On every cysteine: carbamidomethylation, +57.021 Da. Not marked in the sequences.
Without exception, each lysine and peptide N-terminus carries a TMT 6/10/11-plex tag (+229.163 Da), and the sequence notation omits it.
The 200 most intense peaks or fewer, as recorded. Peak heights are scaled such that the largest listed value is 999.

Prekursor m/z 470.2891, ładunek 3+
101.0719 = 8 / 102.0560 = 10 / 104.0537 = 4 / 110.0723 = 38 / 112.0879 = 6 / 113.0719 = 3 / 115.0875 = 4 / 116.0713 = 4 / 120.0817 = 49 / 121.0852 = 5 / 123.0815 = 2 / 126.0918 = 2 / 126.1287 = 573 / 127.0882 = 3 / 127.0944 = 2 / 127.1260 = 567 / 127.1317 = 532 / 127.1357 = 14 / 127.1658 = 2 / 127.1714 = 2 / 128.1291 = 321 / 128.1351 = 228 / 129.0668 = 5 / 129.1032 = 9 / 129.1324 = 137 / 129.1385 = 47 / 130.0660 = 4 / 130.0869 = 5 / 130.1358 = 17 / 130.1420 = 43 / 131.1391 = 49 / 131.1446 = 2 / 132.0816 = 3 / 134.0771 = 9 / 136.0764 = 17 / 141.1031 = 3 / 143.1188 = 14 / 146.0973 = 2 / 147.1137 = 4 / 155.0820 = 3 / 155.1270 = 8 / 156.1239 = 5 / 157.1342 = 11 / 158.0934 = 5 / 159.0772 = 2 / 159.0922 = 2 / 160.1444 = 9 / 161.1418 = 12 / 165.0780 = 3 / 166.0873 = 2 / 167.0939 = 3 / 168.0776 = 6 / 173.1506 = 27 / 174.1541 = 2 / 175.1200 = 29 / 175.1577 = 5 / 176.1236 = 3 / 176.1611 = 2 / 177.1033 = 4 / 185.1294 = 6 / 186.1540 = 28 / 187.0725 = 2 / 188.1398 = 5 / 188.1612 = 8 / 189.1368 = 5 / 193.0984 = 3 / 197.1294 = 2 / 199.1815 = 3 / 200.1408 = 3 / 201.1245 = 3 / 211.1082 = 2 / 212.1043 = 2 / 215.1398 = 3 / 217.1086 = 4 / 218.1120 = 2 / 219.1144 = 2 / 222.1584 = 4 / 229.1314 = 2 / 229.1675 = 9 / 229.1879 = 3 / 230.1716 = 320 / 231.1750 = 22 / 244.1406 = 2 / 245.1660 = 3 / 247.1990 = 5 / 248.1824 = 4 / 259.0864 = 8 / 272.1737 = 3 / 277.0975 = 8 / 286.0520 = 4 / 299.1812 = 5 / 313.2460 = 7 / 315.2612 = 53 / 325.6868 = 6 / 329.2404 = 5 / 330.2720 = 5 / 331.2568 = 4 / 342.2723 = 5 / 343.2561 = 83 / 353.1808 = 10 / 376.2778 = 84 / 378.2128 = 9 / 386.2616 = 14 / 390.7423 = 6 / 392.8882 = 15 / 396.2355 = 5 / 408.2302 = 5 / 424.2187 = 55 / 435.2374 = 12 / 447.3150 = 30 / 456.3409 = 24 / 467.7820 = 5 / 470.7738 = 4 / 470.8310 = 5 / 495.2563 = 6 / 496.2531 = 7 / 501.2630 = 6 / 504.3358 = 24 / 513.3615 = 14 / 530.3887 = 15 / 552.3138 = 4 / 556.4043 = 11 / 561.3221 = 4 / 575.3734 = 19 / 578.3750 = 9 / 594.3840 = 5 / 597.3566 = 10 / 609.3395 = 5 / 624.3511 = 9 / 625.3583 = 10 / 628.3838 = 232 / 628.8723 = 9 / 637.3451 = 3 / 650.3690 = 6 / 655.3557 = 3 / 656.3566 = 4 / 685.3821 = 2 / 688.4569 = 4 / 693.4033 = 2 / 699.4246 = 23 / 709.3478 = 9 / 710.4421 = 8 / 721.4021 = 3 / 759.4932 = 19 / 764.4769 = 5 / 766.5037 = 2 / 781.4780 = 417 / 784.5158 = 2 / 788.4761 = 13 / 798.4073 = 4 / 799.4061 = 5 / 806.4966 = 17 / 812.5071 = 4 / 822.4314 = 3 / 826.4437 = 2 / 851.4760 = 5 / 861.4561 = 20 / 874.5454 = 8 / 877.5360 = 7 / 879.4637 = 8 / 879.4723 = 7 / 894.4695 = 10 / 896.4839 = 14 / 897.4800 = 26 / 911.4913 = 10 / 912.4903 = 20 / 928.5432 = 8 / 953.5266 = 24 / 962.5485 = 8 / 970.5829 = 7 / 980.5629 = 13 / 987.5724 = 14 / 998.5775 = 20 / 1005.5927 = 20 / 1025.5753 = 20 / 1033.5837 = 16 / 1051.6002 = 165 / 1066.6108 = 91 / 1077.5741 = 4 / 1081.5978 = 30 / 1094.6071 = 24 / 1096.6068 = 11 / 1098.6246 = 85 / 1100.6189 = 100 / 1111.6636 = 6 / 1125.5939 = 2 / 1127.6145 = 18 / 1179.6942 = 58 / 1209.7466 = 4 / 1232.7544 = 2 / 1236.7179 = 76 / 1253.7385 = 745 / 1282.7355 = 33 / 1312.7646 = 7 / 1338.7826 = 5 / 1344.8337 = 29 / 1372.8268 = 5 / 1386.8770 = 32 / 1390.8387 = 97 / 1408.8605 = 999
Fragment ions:
m/z 175.1200: y1 +R
m/z 597.3566: y5
m/z 299.1812: y5++
m/z 710.4421: y6 +L
m/z 781.4780: y7 +A
m/z 896.4839: y8 +D
m/z 1066.6108: y10 +GI
m/z 343.2561: b1 +I
m/z 513.3615: b3 +GI
m/z 628.3838: b4 +D
m/z 699.4246: b5 +A
m/z 812.5071: b6 +L
m/z 561.3221: b9++ +ATH
m/z 158.0934: y1-NH3
m/z 408.2302: y3-NH3
m/z 693.4033: y6-NH3
m/z 879.4723: y8-NH3
m/z 315.2612: a1
m/z 784.5158: a6
m/z 1408.8605: parent
m/z 110.0723: H immonium
m/z 112.0879: R-NH3 immonium
m/z 230.1716: whole tag
m/z 126.1287: reporter ion
m/z 127.1260: reporter ion
m/z 127.1317: reporter ion
m/z 127.1357: reporter ion
m/z 128.1291: reporter ion
m/z 128.1351: reporter ion
m/z 129.1324: reporter ion
m/z 129.1385: reporter ion
m/z 130.1358: reporter ion
m/z 130.1420: reporter ion
m/z 131.1391: reporter ion
m/z 131.1446: reporter ion
m/z 176.1236: y1 isotope
m/z 231.1750: whole tag isotope
Peptide call: IGIDALATHLR, good, 90%
Modified residues: only the fixed ones | Precursor error: +3.8 ppm | Cleavages seen: 7 of 10 | Residues the ladder does not order: G2-I3, A7-H9

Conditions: Species of origin: Cupriavidus necator H16. Recorded for this sample: strain: H16; material: cells. enzyme=trypsin. Tandem mass spectra were obtained on Q Exactive. Note that fragments of known charge are reported as if singly charged.